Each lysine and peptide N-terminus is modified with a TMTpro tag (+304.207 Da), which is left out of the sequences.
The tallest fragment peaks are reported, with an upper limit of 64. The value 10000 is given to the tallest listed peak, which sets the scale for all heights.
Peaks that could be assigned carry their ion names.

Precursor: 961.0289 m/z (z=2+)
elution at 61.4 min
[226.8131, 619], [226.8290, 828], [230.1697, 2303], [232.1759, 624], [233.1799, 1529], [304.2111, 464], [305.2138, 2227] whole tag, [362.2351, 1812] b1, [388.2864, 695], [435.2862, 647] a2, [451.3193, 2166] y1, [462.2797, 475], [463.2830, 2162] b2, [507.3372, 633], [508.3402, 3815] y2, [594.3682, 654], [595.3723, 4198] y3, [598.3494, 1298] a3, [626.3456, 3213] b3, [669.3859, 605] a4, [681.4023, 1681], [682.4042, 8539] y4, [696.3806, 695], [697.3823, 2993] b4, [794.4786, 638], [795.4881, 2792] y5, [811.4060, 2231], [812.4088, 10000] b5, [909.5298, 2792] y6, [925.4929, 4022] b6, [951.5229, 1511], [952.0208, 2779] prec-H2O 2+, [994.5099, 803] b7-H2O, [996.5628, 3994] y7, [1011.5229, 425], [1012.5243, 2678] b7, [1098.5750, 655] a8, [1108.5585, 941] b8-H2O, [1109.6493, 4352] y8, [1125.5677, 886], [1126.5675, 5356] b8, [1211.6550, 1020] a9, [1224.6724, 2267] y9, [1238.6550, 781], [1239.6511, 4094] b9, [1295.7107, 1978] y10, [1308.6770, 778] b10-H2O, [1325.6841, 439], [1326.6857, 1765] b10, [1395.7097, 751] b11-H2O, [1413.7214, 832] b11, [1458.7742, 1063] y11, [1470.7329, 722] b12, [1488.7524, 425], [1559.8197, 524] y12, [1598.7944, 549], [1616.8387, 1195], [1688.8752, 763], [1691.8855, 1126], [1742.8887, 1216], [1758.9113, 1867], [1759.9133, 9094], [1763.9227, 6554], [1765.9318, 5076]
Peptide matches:
  GTYADLSNISSGK (prob. 99%)
PTMs: only the fixed ones
Monoisotopic mass: 1920.0450 Da
Precursor mass error: -0.9 ppm
Bonds covered: 12 of 12
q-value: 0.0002
Source protein: Probable cytosol aminopeptidase (pepA, Q6MH10)
Precursor neutral mass: 1920.043 Da

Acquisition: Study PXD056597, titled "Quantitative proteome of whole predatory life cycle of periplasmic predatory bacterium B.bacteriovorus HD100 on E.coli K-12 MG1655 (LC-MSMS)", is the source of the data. Derived from Bdellovibrio bacteriovorus HD100. Recorded for this sample: strain: HD100 and K-12 MG1655; material: cell pellet; genotype: wild type; medium: Ca/HEPES buffer. The digestion used trypsin. Acquired on Orbitrap Fusion Lumos.